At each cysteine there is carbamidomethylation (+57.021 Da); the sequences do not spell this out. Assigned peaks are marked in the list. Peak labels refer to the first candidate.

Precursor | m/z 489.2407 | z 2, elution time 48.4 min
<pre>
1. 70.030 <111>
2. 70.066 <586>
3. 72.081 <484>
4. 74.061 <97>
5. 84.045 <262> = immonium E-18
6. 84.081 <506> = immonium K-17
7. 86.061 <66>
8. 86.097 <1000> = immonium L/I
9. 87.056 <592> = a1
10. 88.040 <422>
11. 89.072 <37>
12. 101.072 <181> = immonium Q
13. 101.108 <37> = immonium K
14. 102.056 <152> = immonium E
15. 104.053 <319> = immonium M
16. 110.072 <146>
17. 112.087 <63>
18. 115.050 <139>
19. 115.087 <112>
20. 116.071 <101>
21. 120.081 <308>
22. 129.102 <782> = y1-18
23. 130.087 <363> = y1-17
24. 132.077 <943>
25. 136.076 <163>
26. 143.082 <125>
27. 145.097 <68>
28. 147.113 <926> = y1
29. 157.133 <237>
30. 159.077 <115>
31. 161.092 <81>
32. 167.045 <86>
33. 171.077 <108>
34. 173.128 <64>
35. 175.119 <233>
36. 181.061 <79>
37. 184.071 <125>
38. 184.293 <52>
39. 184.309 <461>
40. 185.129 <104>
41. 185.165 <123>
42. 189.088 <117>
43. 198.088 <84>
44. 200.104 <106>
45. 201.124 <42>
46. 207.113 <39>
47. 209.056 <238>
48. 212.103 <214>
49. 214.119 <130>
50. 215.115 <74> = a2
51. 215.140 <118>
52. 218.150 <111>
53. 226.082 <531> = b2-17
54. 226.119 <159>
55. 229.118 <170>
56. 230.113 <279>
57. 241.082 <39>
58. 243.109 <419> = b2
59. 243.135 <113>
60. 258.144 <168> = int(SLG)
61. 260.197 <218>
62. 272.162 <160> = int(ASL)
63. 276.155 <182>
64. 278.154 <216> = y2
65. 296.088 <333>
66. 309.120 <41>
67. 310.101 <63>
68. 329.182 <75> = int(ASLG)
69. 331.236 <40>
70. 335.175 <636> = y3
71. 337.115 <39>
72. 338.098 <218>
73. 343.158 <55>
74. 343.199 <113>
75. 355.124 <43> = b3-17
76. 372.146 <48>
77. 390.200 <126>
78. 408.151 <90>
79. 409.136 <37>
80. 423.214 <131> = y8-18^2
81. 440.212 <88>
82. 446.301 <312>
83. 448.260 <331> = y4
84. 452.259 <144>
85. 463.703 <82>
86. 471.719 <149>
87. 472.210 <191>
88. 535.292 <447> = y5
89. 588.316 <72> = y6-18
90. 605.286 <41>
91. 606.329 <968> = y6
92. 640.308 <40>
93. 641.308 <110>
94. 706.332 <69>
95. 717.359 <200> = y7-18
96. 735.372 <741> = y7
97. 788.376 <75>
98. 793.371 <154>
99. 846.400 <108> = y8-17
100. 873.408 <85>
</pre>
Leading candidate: NQEASLGMK
Estimated confidence: very high
PTMs: none; Calculated mass: 976.4648 Da; Backbone bonds with an ion: 7 of 8; Source protein: SPATS2-like protein (SPATS2L, Q9NUQ6); Precursor neutral mass: 976.467 Da; Residues the ladder does not order: N1-Q2

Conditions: The specimen is from Homo sapiens. Experimental condition: material: high-grade serous ovarian tumour tissue; clinical group: high-grade serous ovarian cancer. Proteins were digested with trypsin. Fragment ions were generated by HCD.